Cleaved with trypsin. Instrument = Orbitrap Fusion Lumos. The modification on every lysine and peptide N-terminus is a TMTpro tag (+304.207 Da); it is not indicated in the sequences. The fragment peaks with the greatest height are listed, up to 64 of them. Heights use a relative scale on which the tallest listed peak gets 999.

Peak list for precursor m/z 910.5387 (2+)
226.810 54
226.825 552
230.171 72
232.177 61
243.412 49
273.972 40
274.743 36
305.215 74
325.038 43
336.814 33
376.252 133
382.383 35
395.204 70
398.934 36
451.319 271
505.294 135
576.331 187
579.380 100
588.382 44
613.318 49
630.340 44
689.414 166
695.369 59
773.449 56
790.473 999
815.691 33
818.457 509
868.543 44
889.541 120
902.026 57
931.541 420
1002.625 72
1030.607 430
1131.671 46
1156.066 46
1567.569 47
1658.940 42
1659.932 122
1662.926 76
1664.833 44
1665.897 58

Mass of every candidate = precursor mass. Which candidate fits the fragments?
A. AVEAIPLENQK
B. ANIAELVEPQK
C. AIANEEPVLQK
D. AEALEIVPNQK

Candidate D. For the b and y ions, the match counts are 3 for A, 3 for B, 3 for C and 13 for D.

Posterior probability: 99%
Ions assigned: tag ion 305.215, b1 376.252, y1 451.319, b2 505.294, b3 576.331, y2 579.380, b4 689.414, y4-NH3 773.449, y4 790.473, b5 818.457, y5 889.541, p-NH3++ 902.026, b6 931.541, y6 1002.625, b7 1030.607, y7 1131.671